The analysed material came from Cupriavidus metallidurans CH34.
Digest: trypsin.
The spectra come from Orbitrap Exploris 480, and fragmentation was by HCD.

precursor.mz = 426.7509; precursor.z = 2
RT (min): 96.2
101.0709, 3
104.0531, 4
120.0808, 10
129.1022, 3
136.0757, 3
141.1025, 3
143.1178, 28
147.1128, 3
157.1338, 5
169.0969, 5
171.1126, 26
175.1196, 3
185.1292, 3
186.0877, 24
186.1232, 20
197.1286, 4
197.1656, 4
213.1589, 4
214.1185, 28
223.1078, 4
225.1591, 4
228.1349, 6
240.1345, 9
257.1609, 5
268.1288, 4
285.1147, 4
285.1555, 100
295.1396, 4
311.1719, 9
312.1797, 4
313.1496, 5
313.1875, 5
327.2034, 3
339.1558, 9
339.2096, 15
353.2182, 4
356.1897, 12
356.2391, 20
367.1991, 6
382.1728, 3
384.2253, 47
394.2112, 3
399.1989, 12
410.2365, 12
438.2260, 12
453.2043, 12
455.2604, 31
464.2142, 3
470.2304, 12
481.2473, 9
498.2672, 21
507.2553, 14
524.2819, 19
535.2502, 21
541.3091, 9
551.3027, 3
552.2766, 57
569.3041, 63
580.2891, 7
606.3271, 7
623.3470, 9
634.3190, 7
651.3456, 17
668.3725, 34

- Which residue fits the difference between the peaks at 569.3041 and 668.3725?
  The gap is 99.0684, which matches valine (V), residue mass 99.0684.

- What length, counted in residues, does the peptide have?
  Peptide length = 8 residues.

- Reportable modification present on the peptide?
  No, none.

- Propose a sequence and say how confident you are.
  1. IAVVAHDK | 90%

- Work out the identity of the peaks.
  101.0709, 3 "?"
104.0531, 4 "?"
120.0808, 10 "?"
129.1022, 3 "y(1)-H2O"
136.0757, 3 "?"
141.1025, 3 "?"
143.1178, 28 "?"
147.1128, 3 "y(1)"
157.1338, 5 "a(2)"
169.0969, 5 "?"
171.1126, 26 "?"
175.1196, 3 "?"
185.1292, 3 "b(2)"
186.0877, 24 "?"
186.1232, 20 "?"
197.1286, 4 "?"
197.1656, 4 "?"
213.1589, 4 "?"
214.1185, 28 "?"
223.1078, 4 "?"
225.1591, 4 "?"
228.1349, 6 "?"
240.1345, 9 "?"
257.1609, 5 "?"
268.1288, 4 "?"
285.1147, 4 "?"
285.1555, 100 "y(5)^2"
295.1396, 4 "?"
311.1719, 9 "?"
312.1797, 4 "?"
313.1496, 5 "?"
313.1875, 5 "?"
327.2034, 3 "?"
339.1558, 9 "?"
339.2096, 15 "?"
353.2182, 4 "?"
356.1897, 12 "?"
356.2391, 20 "?"
367.1991, 6 "?"
382.1728, 3 "y(3)-NH3"
384.2253, 47 "?"
394.2112, 3 "?"
399.1989, 12 "y(3)"
410.2365, 12 "?"
438.2260, 12 "?"
453.2043, 12 "y(4)-NH3"
455.2604, 31 "?"
464.2142, 3 "?"
470.2304, 12 "?"
481.2473, 9 "?"
498.2672, 21 "?"
507.2553, 14 "?"
524.2819, 19 "?"
535.2502, 21 "?"
541.3091, 9 "?"
551.3027, 3 "?"
552.2766, 57 "y(5)-NH3"
569.3041, 63 "y(5)"
580.2891, 7 "?"
606.3271, 7 "?"
623.3470, 9 "?"
634.3190, 7 "?"
651.3456, 17 "y(6)-NH3"
668.3725, 34 "y(6)"